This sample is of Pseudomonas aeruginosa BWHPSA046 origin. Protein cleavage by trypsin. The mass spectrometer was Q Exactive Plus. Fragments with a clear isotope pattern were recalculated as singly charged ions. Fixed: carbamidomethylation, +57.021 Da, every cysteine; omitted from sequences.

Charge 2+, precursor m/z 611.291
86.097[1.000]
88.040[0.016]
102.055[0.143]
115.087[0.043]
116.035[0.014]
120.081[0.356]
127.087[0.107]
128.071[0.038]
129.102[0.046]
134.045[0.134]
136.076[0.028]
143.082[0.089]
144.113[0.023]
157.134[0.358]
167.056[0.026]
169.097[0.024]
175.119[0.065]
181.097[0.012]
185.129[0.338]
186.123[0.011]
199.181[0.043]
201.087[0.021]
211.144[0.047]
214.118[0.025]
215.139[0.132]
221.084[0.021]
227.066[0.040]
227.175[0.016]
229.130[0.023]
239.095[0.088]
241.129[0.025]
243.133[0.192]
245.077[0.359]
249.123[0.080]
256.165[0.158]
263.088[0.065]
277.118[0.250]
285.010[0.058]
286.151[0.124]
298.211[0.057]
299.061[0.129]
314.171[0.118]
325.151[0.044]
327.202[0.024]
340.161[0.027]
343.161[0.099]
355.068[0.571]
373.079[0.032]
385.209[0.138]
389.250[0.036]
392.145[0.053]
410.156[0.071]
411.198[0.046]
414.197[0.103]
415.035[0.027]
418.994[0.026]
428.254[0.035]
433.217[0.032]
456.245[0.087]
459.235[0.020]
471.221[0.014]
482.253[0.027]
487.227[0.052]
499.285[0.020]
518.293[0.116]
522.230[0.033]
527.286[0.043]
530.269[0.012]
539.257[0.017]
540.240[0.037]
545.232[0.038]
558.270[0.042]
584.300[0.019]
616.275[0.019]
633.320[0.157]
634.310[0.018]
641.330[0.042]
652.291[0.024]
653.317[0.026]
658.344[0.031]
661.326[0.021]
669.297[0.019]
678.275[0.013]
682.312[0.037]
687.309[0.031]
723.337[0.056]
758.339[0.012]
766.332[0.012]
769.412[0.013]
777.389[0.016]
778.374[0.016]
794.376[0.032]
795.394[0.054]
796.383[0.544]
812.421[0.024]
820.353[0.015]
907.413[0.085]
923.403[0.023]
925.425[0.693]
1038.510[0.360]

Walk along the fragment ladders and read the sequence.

The neutral mass calculated from the precursor m/z 611.291 and charge 2+ is 1220.567 Da.

Start at 19.018 (water plus a proton) and follow the y series from the C-terminus:
y1 134.045: +115.027 = D
y2 263.088: +129.043 = E
y3 410.156: +147.068 = F
y? 766.332: +356.176 = a gap that this step does not resolve
What remains between the final y ion and the whole peptide (MH+)? 455.24 = a gap that this step does not resolve

b series read N-terminus first; origin at a proton (1.007):
b2 143.082: +142.075 = a mass that would fit A + A
b3 256.165: +113.083 = L/I
b4 385.209: +129.044 = E
b5 456.245: +71.036 = A
b6 527.286: +71.041 = A
b7 584.300: +57.014 = G
b8 641.330: +57.030 = G
b9 812.421: +171.091 = K(+43.01)
How far from the last b ion to MH+ minus water? 391.14 = a gap that this step does not resolve

Putting the steps together: (142.075 Da)LEAAGGK[+43.0058]FED. This is not a full sequence. L = Leu or Ile.

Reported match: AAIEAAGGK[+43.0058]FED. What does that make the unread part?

- AA: calculated 142.074, observed 142.075
The whole peptide comes to 1220.567 Da, against 1220.567 measured.

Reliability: 90%
Ions assigned: 134.045 y1, 263.088 y2, 410.156 y3, 766.332 y7, 143.082 b2, 256.165 b3, 385.209 b4, 456.245 b5, 527.286 b6, 584.300 b7, 641.330 b8, 812.421 b9, 116.035 y1-H2O, 245.077 y2-H2O, 392.145 y3-H2O, 678.275 y6-NH3, 820.353 y8-NH3, 795.394 b9-NH3, 115.087 a2, 428.254 a5, 499.285 a6, 286.151 int. GGK[+43.0058], 314.171 int. AIE, 433.217 int. GGK[+43.0058]F, 86.097 immonium L/I, 88.040 immonium D, 102.055 immonium E, 120.081 immonium F